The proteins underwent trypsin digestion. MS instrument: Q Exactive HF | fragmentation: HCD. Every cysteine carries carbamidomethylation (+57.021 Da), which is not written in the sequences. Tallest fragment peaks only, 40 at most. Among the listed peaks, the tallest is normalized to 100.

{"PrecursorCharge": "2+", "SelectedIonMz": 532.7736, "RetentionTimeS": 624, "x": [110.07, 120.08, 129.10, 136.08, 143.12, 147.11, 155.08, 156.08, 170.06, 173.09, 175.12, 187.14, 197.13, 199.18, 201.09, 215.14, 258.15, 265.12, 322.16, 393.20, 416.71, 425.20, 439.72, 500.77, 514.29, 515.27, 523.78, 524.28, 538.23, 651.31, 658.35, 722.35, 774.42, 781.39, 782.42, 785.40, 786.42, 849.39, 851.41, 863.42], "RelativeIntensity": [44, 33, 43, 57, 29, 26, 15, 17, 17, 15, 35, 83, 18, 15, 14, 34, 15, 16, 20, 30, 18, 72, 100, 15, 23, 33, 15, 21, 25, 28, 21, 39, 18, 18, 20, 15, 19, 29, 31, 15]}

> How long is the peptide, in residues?
It contains 9 residues.

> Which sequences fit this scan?
LTQALTDM(ox)R [secure]

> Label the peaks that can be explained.
y1 (175.12); a2 (187.14); b2-H2O (197.13); b2 (215.14); y2 (322.16); y7-H2O^2+ (416.71); precursor-CH4SO^2+ (500.77); y4 (538.23); y5 (651.31); y6-CH4SO (658.35); y6 (722.35)

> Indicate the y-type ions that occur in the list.
y1, y2, y4, y5 and y6.